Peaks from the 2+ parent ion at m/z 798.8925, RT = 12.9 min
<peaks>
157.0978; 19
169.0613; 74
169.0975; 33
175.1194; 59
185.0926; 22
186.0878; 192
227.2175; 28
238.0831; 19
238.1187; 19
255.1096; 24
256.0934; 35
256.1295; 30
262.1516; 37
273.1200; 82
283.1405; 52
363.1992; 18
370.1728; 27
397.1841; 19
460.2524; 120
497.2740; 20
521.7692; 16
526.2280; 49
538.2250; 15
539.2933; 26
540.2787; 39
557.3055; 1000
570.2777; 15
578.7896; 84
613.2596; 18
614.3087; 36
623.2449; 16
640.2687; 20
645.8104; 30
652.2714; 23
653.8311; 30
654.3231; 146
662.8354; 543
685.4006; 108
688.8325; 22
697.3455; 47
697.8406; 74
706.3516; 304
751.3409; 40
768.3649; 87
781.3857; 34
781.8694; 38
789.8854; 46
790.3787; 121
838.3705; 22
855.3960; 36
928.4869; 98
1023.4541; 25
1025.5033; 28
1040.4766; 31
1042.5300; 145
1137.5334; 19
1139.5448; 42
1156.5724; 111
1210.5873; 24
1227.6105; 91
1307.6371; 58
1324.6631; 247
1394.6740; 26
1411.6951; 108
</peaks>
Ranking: {"GQSPANNENKPPTSR": "99%"}
Calculated mass: 1595.7652 Da
Precursor mass error: +3.3 ppm
Bond coverage: 12 of 14
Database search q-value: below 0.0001
From protein: Zgc:55673 protein (lsm14b, A8E580)
Organism: Danio rerio
Order taken from the database: G1-Q2, E8-N9
What each peak is:
557.3055: y5
662.8354: y12^2+
706.3516: y13^2+
1324.6631: y12
186.0878: b2
654.3231: y12-NH3^2+
1042.5300: y9
790.3787: precursor-NH3^2+
460.2524: y4
1156.5724: y10
1411.6951: y13
685.4006: y6
928.4869: y8
1227.6105: y11
578.7896: y10^2+
273.1200: b3
697.8406: y13-NH3^2+
169.0613: b2-NH3
175.1194: y1
1307.6371: y12-NH3
283.1405: internal PAN
526.2280: internal PANNE
697.3455: y13-H2O^2+
789.8854: precursor-H2O^2+
1139.5448: y10-NH3
540.2787: y5-NH3
262.1516: y2
614.3087: y11^2+
256.0934: b3-NH3
169.0975: internal PA
1040.4766: b10
653.8311: y12-H2O^2+
256.1295: internal SPA
1025.5033: y9-NH3
370.1728: b4
1394.6740: y13-NH3
539.2933: y5-H2O
1023.4541: b10-NH3
1210.5873: y11-NH3
255.1096: b3-H2O
652.2714: b7-NH3
185.0926: internal SP
640.2687: internal PANNEN
1137.5334: b11
397.1841: internal PANN
238.1187: internal SPA-H2O
157.0978: internal SP-CO
363.1992: y3
521.7692: y9^2+
538.2250: b6-NH3
570.2777: y10-NH3^2+

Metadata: The sample analysed here came from Danio rerio. Proteolytic enzyme: trypsin. Fragmented by HCD.